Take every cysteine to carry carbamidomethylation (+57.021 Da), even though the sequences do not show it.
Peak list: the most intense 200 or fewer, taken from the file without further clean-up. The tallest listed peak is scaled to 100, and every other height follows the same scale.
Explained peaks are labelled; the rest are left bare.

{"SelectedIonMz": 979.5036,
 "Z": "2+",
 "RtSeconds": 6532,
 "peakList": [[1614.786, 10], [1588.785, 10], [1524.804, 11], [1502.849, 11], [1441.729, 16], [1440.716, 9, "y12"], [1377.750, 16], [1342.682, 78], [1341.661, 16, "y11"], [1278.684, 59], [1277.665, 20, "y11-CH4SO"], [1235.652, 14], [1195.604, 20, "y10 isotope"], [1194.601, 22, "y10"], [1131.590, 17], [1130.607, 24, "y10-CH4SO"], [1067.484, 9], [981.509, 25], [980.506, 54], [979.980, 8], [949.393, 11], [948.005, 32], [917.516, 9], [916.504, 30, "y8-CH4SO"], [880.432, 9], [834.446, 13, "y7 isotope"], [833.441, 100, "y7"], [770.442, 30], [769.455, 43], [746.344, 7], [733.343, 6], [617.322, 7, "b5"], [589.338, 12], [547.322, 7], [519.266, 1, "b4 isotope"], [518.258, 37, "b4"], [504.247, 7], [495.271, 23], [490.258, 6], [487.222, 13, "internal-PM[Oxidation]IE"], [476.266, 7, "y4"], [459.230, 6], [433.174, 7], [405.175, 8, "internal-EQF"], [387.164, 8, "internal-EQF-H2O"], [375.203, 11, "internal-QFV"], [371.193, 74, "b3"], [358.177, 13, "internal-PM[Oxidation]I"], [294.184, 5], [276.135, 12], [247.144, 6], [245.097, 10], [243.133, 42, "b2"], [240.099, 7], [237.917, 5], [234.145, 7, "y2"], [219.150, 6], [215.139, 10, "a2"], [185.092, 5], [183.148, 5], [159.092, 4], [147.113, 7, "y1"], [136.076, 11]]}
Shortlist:
#1 LEQFVFDVFPM[Oxidation]IELSK (almost certain, 99%)
Elemental formula: C93H140N18O26S
Calculated mass: 1956.9907 Da
Share of listed intensity explained: 44%
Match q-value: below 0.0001
Protein: UDP-N-acetylglucosamine diphosphorylase (SMACR_12608, A0A8S9A7S6)
Organism: Sordaria macrospora

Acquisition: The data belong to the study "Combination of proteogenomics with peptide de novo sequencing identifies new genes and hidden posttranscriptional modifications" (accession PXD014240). Biological source: Sordaria macrospora. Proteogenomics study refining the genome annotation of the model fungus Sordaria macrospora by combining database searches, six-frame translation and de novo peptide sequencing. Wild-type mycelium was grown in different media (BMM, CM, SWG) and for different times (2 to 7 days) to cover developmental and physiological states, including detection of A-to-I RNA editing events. Enzyme used for proteolysis: trypsin.